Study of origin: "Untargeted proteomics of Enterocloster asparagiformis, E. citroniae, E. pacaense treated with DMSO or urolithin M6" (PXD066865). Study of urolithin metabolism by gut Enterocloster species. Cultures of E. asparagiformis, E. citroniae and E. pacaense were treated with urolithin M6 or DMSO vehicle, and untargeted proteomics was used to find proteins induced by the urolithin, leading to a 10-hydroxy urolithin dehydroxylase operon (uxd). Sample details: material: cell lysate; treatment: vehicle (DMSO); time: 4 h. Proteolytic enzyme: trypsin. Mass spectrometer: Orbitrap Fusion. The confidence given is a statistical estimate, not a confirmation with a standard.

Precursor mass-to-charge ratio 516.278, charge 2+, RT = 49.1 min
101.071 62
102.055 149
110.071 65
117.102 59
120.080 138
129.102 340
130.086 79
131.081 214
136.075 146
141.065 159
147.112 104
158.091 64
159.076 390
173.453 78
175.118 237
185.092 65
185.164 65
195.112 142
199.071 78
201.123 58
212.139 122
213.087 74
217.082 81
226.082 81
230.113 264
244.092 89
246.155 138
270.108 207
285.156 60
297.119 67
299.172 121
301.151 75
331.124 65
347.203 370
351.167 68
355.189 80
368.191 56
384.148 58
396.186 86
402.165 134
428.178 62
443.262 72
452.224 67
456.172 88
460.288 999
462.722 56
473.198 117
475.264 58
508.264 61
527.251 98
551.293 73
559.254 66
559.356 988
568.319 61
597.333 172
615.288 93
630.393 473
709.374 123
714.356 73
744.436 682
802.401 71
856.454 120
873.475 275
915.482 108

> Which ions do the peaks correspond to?
175.118: y1 +R; 246.155: y2 +A; 347.203: y3 +T; 460.288: y4 +L; 559.356: y5 +V; 630.393: y6 +A; 744.436: y7 +N; 873.475: y8 +E; 159.076: b2 +AS; 402.165: b4 +EN; 473.198: b5 +A; 158.091: y1-17; 443.262: y4-17; 856.454: y8-17; 141.065: b2-18; 270.108: b3-18; 384.148: b4-18; 456.172: b5-17; 131.081: a2; 199.071: int(SE-18); 217.082: int(SE); 226.082: int(EN-18); 244.092: int(EN); 285.156: int(NAV); 331.124: int(SEN); 102.055: immonium E

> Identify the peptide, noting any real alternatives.
1) ASENAVLTAR (prob. 99%)